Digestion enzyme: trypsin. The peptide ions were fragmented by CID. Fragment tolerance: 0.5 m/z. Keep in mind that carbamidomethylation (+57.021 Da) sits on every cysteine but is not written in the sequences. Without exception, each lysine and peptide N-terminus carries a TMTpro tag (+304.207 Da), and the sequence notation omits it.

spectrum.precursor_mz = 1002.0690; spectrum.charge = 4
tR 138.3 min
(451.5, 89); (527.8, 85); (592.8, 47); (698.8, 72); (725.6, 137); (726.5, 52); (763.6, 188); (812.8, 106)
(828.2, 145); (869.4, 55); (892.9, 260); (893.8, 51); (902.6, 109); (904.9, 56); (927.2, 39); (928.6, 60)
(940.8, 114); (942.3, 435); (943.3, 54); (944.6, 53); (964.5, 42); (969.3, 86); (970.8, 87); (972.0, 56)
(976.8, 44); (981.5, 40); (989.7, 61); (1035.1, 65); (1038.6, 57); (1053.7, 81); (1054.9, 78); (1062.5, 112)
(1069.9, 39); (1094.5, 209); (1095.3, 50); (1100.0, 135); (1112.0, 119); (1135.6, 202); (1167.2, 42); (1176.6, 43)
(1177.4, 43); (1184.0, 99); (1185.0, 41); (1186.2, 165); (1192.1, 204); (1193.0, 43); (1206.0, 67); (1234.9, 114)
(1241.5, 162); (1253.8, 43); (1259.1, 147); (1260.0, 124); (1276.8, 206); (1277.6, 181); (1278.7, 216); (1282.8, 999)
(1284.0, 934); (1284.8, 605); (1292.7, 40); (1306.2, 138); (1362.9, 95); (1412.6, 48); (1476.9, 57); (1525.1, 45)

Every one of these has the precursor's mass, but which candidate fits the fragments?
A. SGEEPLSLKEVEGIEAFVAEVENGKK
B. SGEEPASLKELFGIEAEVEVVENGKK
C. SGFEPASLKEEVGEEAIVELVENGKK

SGFEPASLKEEVGEEAIVELVENGKK, candidate C. The counts of b and y ions that match are 9 for A, 10 for B and 33 for C.

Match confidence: confident
Peak assignments: {"451.5": "y1", "940.8": "y3", "1184.0": "y5", "1282.8": "y6", "698.8": "y7++", "1525.1": "y8", "812.8": "y9++", "869.4": "y10++", "904.9": "y11++", "969.3": "y12++", "1062.5": "y14++", "1112.0": "y15++", "1176.6": "y16++", "1038.6": "y20+++", "1094.5": "y22+++", "725.6": "b4", "828.2": "b10++", "892.9": "b11++", "942.3": "b12++", "970.8": "b13++", "1035.1": "b14++", "1100.0": "b15++", "1135.6": "b16++", "1192.1": "b17++", "1241.5": "b18++", "1306.2": "b19++", "726.5": "b4 13C", "1185.0": "y5 13C", "1284.0": "y6 13C"}